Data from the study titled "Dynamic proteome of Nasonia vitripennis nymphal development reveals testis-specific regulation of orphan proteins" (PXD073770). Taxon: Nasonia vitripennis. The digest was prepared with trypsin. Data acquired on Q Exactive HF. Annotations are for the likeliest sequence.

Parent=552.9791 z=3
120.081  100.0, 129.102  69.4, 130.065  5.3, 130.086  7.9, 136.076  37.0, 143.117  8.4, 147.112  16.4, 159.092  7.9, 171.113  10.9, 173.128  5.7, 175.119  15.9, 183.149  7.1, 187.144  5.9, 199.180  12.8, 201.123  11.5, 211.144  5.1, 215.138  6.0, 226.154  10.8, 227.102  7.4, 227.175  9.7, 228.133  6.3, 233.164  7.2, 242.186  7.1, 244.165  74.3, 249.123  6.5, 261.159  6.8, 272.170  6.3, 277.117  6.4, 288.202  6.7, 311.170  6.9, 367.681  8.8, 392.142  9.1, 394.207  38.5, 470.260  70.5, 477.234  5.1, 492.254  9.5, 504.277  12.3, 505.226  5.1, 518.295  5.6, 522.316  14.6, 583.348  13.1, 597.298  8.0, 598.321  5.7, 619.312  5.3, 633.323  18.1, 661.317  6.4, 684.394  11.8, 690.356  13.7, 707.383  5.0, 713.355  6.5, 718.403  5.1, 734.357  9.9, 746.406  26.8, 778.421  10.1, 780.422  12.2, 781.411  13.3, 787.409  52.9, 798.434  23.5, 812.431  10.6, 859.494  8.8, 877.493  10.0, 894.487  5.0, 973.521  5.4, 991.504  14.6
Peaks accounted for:
147.112	y1 +K
244.165	y2 +P
470.260	y4 +PE
583.348	y5 +L
684.394	y6 +T
798.434	y7 +N
242.186	b2 +LK
518.295	b4 +FE
633.323	b5 +D
746.406	b6 +I
859.494	b7 +L
707.383	b12^2
129.102	y1-H2O
130.086	y1-NH3
226.154	y2-H2O
780.422	y7-H2O
781.411	y7-NH3
894.487	y8-NH3
183.149	internal LP-CO
187.144	internal TL-CO
199.180	internal IL-CO
211.144	internal LP
215.138	internal TL
227.102	internal PE
227.175	internal IL
228.133	internal LN
249.123	internal FE-CO
277.117	internal FE
392.142	internal FED
505.226	internal FEDI
120.081	immonium F
Match: LKFEDILNTLPEPK
Match probability: 99%
Also possible: none
Elemental formula: C77H125N17O23
Error: +1.2 ppm
Matched intensity: 60%
Bonds covered: 10 of 13
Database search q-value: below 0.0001
Protein's organism: Nasonia vitripennis
Order not fixed by the main ion series: L1-K2, F3-E4, P11-E12